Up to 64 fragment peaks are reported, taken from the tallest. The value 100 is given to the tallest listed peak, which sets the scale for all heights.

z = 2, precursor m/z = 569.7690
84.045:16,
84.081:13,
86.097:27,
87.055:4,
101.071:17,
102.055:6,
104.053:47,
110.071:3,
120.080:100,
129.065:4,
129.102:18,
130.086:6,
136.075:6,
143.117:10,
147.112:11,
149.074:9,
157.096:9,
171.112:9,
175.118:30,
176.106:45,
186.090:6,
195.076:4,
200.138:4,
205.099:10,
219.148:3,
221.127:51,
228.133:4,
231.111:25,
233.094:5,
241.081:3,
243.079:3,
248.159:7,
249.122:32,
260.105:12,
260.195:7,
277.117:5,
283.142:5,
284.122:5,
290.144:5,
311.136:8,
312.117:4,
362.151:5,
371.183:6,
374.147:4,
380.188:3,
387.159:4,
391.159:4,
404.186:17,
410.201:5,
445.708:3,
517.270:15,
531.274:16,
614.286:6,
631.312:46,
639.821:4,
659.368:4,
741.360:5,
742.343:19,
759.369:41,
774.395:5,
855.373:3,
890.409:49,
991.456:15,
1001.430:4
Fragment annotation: 175.12 y1 +R | 290.14 y2 +D | 404.19 y3 +N | 517.27 y4 +L | 631.31 y5 +N | 759.37 y6 +Q | 380.19 y6++ | 890.41 y7 +M | 445.71 y7++ | 991.46 y8 +T | 249.12 b2 +FT | 387.16 y3-NH3 | 614.29 y5-NH3 | 741.36 y6-H2O | 742.34 y6-NH3 | 371.18 y6-H2O++ | 231.11 b2-H2O | 362.15 b3-H2O | 221.13 a2 | 200.14 internal NL-CO | 205.10 internal TM-CO | 228.13 internal NL | 233.09 internal TM | 260.11 internal MQ | 374.15 internal MQN | 84.05 Q-NH3 immonium | 86.10 L/I immonium | 87.06 N immonium | 101.07 Q immonium | 104.05 M immonium | 120.08 F immonium
Possible identities:
1) FTMQNLNDR 99%
PTMs: none
Chemical formula: C47H75N15O16S
Precursor error: -0.2 ppm
Intensity explained: 71%
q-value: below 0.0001
Measured neutral mass: 1137.523 Da
Residues the ladder does not order: none

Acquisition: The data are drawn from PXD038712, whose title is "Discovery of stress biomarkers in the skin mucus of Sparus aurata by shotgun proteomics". Source organism: Sparus aurata. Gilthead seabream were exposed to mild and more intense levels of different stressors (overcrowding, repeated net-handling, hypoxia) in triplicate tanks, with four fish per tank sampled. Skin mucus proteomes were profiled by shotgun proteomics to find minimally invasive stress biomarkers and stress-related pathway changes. Experimental condition: material: skin mucus; treatment: hypoxia. The sample was digested using trypsin. The data come from Q Exactive.